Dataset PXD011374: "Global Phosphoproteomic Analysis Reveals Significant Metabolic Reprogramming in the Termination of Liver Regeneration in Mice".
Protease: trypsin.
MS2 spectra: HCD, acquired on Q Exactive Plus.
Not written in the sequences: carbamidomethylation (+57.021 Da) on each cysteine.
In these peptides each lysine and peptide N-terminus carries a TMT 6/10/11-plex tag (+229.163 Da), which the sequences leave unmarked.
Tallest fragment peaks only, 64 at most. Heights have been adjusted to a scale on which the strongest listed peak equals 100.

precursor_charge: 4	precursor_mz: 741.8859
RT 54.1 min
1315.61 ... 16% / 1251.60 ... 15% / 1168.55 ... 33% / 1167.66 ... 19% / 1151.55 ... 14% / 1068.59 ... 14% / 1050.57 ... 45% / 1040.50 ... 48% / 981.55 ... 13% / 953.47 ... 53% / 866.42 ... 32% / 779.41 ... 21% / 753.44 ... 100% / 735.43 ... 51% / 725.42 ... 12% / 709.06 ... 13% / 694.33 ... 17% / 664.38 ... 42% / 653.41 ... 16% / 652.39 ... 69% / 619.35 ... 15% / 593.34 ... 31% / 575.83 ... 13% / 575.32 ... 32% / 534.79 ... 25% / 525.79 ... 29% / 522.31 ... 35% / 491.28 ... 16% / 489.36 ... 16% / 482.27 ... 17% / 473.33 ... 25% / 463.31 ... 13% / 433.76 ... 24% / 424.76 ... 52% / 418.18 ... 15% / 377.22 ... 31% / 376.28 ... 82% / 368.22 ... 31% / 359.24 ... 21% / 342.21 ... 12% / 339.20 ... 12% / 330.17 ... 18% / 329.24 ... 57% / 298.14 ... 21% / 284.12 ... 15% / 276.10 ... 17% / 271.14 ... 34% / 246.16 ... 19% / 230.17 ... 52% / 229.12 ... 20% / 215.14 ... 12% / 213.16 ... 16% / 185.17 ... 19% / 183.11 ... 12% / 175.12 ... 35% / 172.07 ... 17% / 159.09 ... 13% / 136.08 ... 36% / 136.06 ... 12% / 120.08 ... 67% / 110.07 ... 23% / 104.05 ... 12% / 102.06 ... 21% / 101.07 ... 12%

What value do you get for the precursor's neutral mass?
Evaluating 4 × (m/z − 1.00728) gives 2963.514 Da.

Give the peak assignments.
101.07 [immonium Q], 102.06 [immonium E], 104.05 [immonium M], 136.08 [immonium Y], 172.07 [int GN], 175.12 [y(1)], 185.17 [int VI-CO], 213.16 [int VI], 215.14 [int TI], 229.12 [int ID], 230.17 [cleaved tag], 246.16 [y(2)], 271.14 [int VGN], 276.10 [int M[+15.9949]Q], 329.24 [b(1)], 330.17 [int TID], 342.21 [y(3)-NH3], 359.24 [y(3)], 418.18 [int GNVM[+15.9949]], 522.31 [y(4)], 593.34 [y(5)], 652.39 [b(4)], 664.38 [y(6)], 735.43 [b(5)-H2O], 753.44 [b(5)], 779.41 [y(7)], 953.47 [y(9)], 981.55 [b(7)], 1040.50 [y(10)], 1050.57 [b(8)-H2O], 1068.59 [b(8)], 1151.55 [y(11)-NH3], 1167.66 [b(9)], 1168.55 [y(11)], 1251.60 [y(12)-CH4SO], 1315.61 [y(12)]

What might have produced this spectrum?
VPPETIDSVIVGNVM[+15.9949]QSSSDAAYLAR
Confidence in the match: 0.99

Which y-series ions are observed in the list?
y1, y2, y3, y4, y5, y6, y7, y9, y10, y11 and y12.

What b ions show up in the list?
b1, b4, b5, b7, b8 and b9.